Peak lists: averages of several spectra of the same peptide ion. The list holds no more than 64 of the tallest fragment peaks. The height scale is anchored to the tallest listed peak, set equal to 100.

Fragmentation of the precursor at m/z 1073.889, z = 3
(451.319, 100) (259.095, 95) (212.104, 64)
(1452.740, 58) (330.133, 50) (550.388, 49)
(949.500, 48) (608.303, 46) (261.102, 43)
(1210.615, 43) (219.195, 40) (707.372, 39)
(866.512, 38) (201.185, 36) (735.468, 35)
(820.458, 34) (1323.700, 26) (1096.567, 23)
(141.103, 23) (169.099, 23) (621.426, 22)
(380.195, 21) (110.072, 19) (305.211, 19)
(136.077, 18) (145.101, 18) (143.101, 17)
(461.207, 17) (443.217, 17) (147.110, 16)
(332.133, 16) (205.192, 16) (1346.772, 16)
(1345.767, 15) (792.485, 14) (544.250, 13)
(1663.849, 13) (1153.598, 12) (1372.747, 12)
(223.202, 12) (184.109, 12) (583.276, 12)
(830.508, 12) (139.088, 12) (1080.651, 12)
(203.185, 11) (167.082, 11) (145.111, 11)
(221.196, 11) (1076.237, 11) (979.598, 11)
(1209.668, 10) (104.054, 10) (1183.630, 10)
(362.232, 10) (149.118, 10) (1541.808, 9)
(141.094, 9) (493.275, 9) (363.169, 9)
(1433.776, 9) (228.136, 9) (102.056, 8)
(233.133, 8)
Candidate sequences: {"[iTRAQ8plex]-GMDVLEFGGIEPNP[Oxidation]AYETLMNAVK[iTRAQ8plex]": "70%", "[iTRAQ8plex]-GMDVLEFGGIEP[Oxidation]NPAYETLMNAVK[iTRAQ8plex]": "30%"}
The fragments leave the site open.
Peak identities for the leading candidate: 102.056 immonium E; 104.054 immonium M; 136.077 immonium Y; 184.109 int. PN-CO; 212.104 int. PN; 228.136 int. GGI; 305.211 cleaved tag; 362.232 b1; 451.319 y1; 493.275 b2; 550.388 y2; 608.303 b3; 621.426 y3; 707.372 b4; 735.468 y4; 820.458 b5; 866.512 y5; 949.500 b6; 979.598 y6; 1080.651 y7; 1096.567 b7; 1153.598 b8; 1209.668 y8; 1210.615 b9; 1323.700 b10; 1372.747 y9; 1452.740 b11; 1663.849 b13

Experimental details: Sample source (organism): Escherichia coli. Fragmented using HCD.